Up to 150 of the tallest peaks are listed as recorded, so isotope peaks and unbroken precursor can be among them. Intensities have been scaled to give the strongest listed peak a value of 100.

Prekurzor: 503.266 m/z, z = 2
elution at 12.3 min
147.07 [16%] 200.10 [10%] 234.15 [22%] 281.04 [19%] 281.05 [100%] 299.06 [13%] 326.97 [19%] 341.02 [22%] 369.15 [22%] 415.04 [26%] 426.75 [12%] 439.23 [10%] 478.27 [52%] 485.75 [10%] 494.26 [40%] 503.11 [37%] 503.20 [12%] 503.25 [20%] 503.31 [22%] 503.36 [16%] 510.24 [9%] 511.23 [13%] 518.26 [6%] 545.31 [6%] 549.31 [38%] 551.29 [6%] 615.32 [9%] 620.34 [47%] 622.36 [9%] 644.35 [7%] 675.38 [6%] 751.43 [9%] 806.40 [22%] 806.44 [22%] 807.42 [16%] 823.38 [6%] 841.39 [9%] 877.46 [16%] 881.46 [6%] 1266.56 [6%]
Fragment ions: 200.10 = b2, 234.15 = y2, 369.15 = b3-17, 439.23 = y8^2, 478.27 = y4, 494.26 = parent-18^2, 510.24 = b5-18, 511.23 = b5-17, 549.31 = y5, 620.34 = y6, 841.39 = b8-18, 877.46 = y8
Peptide call: QAWAAPFSK
Confidence: 0.99
Chemical formula: C48H68N12O12; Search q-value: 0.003; Order taken from the database: P6-F7, S8-K9

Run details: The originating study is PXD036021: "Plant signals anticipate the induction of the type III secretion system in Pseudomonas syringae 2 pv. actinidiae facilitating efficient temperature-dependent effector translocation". Source organism: Pseudomonas syringae. Sample details: material: culture supernatant (secretome); medium: hrp-inducing minimal medium (HIM). The protease here was trypsin. The data come from TripleTOF 5600.